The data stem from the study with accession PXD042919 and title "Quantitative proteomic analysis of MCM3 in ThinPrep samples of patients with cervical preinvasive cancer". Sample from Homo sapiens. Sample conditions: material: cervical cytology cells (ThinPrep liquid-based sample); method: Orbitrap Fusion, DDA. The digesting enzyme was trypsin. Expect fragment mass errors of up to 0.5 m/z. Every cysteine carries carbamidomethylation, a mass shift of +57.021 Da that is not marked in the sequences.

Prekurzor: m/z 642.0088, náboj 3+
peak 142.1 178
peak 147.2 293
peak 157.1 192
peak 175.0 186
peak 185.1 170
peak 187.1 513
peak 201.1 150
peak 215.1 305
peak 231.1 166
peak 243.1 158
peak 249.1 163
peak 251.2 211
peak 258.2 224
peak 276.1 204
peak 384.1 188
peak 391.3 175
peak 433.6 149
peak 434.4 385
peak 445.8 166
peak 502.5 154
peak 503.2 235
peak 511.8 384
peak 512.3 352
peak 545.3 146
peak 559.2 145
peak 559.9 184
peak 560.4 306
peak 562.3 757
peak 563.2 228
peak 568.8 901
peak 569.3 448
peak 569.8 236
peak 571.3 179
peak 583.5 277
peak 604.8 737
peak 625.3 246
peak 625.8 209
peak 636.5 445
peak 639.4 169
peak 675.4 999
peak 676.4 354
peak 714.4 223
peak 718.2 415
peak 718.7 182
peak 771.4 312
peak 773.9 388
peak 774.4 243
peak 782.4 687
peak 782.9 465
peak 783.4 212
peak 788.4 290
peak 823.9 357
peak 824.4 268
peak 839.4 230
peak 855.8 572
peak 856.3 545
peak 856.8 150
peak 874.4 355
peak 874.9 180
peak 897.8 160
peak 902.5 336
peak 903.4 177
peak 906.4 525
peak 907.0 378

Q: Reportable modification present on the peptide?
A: The answer is no.

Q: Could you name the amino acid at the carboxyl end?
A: Arginine [R].

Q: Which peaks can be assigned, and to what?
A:
mz,ion
175.0,y1
434.4,y4
562.3,y5
675.4,y6
788.4,y7
902.5,y8
714.4,y12++
839.4,y14++
384.1,b3
249.1,b4++
391.3,b6++
511.8,b8++
568.8,b9++
157.1,y1-H2O
545.3,y5-NH3
625.3,b10++ or a5
563.2,y5 isotope
676.4,y6 isotope
903.4,y8 isotope

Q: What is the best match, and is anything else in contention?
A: MDHLRQLQNIIQATSR (very strong)